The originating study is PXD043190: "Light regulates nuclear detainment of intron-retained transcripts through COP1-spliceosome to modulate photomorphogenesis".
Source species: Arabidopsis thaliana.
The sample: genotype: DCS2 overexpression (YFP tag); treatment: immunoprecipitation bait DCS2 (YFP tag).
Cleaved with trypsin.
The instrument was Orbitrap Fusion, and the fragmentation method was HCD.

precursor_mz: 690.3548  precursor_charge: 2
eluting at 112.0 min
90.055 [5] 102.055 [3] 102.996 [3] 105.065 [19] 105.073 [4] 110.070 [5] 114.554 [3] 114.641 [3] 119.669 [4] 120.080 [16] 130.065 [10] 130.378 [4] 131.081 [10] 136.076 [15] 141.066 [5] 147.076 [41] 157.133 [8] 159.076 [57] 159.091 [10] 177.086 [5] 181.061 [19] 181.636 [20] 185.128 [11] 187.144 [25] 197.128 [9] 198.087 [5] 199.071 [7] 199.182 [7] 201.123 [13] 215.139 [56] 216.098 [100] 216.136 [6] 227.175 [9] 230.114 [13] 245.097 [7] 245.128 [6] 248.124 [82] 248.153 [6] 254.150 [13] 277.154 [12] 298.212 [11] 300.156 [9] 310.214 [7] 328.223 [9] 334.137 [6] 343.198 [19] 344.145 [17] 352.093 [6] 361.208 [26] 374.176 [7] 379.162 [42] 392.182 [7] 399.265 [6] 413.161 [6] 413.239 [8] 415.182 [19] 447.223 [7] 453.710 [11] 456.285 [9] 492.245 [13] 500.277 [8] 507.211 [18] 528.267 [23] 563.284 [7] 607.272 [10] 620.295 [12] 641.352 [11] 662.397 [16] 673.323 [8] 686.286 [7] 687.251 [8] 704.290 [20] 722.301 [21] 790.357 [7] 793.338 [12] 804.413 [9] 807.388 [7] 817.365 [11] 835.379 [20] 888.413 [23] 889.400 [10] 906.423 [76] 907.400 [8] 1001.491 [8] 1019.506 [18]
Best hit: SQYLDDIAILTGA - 99%
Chemical formula: C61H98N14O22
Calculated mass: 1378.6980 Da
Precursor error: -2.1 ppm
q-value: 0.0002
Peptide ends: one end was not made by the enzyme
Order not shown by the fragments: S1-Q2
What each peak is: 216.098 (b2) | 248.124 (y3) | 906.423 (b8) | 159.076 (int(TG)) | 215.139 (int(LT)) | 379.162 (b3) | 147.076 (y2) | 361.208 (y4) | 187.144 (int(LT-CO)) | 888.413 (b8-H2O) | 722.301 (b6) | 835.379 (b7) | 704.290 (b6-H2O) | 343.198 (y4-H2O) | 415.182 (int(DDIA)) | 1019.506 (b9) | 507.211 (int(YLDD)) | 344.145 (int(LDD)) | 136.076 (imm(Y)) | 492.245 (b4) | 230.114 (y3-H2O) | 277.154 (int(YL)) | 185.128 (int(IA)) | 298.212 (int(IAI)) | 817.365 (b7-H2O) | 889.400 (b8-NH3) | 607.272 (b5) | 131.081 (int(TG-CO)) | 456.285 (y5-H2O) | 197.128 (int(LT-H2O)) | 300.156 (int(DIA)) | 227.175 (int(IL)) | 328.223 (int(ILT)) | 1001.491 (b9-H2O) | 157.133 (int(IA-CO)) | 413.239 (int(DIAI)) | 392.182 (int(YLD)) | 199.071 (b2-NH3) | 807.388 (a7) | 199.182 (int(IL-CO)) | 310.214 (int(ILT-H2O)) | 90.055 (y1) | 141.066 (int(TG-H2O)) | 198.087 (b2-H2O)